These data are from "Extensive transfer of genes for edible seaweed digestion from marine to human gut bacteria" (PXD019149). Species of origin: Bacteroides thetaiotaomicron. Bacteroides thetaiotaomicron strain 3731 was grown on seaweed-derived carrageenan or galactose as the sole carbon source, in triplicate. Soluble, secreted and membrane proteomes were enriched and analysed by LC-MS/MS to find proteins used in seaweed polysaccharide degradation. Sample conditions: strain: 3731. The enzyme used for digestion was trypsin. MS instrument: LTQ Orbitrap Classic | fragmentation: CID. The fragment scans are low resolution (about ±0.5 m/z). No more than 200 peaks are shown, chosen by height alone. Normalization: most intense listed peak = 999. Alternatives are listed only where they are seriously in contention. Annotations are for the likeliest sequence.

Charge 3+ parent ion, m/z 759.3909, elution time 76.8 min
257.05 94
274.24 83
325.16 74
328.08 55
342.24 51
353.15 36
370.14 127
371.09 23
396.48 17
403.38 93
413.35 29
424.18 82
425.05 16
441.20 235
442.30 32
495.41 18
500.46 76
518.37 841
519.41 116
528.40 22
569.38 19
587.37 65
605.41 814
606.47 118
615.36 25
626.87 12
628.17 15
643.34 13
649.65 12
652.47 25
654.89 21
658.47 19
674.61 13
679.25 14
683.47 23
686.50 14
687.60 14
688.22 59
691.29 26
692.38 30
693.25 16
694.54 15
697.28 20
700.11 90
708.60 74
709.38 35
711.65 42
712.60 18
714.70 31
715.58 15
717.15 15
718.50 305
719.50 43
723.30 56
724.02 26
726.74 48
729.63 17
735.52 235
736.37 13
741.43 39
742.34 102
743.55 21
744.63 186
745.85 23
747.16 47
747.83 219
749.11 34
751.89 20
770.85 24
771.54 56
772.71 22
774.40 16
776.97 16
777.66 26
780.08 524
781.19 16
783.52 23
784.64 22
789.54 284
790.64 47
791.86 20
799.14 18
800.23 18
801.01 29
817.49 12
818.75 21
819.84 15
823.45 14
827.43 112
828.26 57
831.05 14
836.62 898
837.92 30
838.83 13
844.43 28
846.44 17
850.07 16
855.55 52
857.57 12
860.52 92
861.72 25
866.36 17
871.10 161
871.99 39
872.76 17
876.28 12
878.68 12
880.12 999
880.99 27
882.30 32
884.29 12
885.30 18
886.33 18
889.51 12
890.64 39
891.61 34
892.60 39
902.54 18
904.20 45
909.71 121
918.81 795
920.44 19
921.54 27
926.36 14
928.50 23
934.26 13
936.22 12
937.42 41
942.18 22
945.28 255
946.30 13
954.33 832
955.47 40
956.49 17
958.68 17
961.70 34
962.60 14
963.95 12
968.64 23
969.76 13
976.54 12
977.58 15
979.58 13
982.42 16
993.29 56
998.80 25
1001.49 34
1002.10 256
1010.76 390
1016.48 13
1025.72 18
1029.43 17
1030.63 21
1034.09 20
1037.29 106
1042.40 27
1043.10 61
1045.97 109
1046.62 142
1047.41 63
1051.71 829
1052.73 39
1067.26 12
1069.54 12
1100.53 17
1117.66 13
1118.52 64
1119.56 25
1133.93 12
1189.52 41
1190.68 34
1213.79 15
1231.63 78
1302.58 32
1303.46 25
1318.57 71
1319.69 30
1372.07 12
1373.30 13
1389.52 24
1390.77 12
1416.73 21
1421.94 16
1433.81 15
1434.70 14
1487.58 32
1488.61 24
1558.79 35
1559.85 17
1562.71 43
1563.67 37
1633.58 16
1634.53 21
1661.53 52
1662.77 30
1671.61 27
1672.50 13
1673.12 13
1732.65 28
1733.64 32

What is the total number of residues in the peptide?
Residue count: 22.

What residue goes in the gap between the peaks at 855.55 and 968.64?
The step is 113.09; leucine or isoleucine (L/I) has residue mass 113.08 and matches it.

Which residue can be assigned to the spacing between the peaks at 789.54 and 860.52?
With a residue mass of 71.04, alanine (A) matches the gap of 70.98.

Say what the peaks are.
274.24 [y2+ +VR] | 403.38 [y3+ +E] | 518.37 [y4+ +D] | 605.41 [y5+ +S] | 718.50 [y6+ +L] | 789.54 [y7+ +A] | 860.52 [y8+ +A] | 961.70 [y9+ +T] | 654.89 [y12++ +TDM] | 711.65 [y13++ +L] | 918.81 [y17++] | 954.33 [y18++ +A] | 1010.76 [y19++ +I] | 1045.97 [y20++ +A] | 441.20 [b5+] | 855.55 [b9+] | 968.64 [b10+ +L] | 1416.73 [b14+] | 744.63 [b15++ +A] | 1558.79 [b16+ +A] | 780.08 [b16++] | 836.62 [b17++ +L] | 880.12 [b18++ +S] | 1051.71 [b21++ +DEV] | 587.37 [y5-H2O+] | 909.71 [y17-H2O++] | 945.28 [y18-H2O++] | 1037.29 [y20-H2O++] | 700.11 [b14-H2O++] | 735.52 [b15-H2O++] | 871.10 [b18-H2O++] | 827.43 [b17-H2O++ or a9+] | 442.30 [b5+ isotope] | 519.41 [y4+ isotope] | 606.47 [y5+ isotope] | 719.50 [y6+ isotope] | 790.64 [y7+ isotope] | 962.60 [y9+ isotope] | 969.76 [b10+ isotope] | 1559.85 [b16+ isotope]

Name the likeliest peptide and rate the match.
ANAIAPGFILTDMTAALSDEVR
P(correct): 99%

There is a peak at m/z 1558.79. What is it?
Identity of m/z 1558.79: b16+ - the first 16 residues (ANAIAPGFILTDMTAA), charge 1+.

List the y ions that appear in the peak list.
y2, y3, y4, y5, y6, y7, y8, y9, y12, y13, y17, y18, y19 and y20.